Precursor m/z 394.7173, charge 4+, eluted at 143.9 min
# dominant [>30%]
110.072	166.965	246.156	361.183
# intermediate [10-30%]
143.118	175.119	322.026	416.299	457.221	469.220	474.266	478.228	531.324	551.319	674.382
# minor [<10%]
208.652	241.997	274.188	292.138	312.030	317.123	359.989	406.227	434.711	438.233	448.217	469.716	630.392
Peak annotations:
175.119 → y(1)
246.156 → y(2)
361.183 → y(3)
474.266 → y(4)
674.382 → y(6)
406.227 → y(7)^2
110.072 → H immonium
Proposed peptide: NVHMLGLHSILDAR 0.90
PTMs: none; Error: +3.1 ppm; Share of listed intensity explained: 53%; Organism: Pseudomonas putida; Order not shown by the fragments: N1-L7, S9-I10

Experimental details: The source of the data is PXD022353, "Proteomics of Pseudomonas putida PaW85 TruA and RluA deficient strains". Sample organism: Pseudomonas putida KT2440. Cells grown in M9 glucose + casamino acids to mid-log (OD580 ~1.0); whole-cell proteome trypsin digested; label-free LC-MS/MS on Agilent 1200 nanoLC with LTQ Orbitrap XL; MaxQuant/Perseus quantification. Sample conditions: strain: PaW85 (KT2440 isogenic); material: whole cells; genotype: wild type; medium: M9 glucose + casamino acids; time: mid-log phase. Digested with trypsin. The instrument used was LTQ Orbitrap XL.